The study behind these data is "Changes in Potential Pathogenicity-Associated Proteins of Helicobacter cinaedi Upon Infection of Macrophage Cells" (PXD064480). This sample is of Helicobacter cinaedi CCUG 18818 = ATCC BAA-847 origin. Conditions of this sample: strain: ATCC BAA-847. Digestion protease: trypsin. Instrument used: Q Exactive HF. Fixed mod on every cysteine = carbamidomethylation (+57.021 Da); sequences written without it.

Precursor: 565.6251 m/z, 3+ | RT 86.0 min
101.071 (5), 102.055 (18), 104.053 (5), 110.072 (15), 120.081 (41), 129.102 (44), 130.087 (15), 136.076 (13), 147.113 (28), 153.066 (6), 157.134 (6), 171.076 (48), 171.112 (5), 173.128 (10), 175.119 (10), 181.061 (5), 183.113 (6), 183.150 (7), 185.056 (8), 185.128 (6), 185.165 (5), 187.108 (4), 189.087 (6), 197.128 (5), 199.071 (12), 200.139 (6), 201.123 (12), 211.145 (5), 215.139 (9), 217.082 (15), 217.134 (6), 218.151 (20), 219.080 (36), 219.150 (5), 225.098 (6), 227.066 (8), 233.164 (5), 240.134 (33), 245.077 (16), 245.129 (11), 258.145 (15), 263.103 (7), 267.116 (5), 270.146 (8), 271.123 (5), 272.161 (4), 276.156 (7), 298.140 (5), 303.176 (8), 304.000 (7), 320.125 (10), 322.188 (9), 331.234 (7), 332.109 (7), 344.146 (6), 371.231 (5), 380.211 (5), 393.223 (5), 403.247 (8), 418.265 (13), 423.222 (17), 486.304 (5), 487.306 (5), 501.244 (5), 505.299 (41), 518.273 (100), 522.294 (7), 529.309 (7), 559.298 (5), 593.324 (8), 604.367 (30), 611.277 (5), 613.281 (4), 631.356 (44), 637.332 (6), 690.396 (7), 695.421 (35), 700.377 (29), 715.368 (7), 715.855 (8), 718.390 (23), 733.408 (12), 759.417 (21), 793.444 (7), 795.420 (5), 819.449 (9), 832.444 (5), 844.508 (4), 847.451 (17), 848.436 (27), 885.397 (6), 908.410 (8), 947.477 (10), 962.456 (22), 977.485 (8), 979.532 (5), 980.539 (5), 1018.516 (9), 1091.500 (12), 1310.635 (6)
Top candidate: RVFDLSEDEVSSIAK (0.99)
PTMs: none
Theoretical neutral mass: 1693.8523 Da
Backbone bonds with an ion: 12 of 14
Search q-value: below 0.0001
From protein: Small ribosomal subunit protein uS13 (rpsM, A0AAI8MLR9)
Neutral mass: 1693.853 Da
Residues whose order the peaks leave open: R1-F3
Assigned peaks: imm E 102.055, b2-NH3++ 120.081, y1-H2O 129.102, y1-NH3 130.087, y1 147.113, y2-H2O 200.139, y2-NH3 201.123, y2 218.151, int SIA 272.161, y3 331.234, int SED 332.109, int DEV 344.146, b3 403.247, y4 418.265, b4-NH3 501.244, y5 505.299, b4 518.273, y6 604.367, b5 631.356, a6 690.396, b6-H2O 700.377, b6 718.390, y7 733.408, y8 848.436, b8 962.456, y9 977.485, b9 1091.500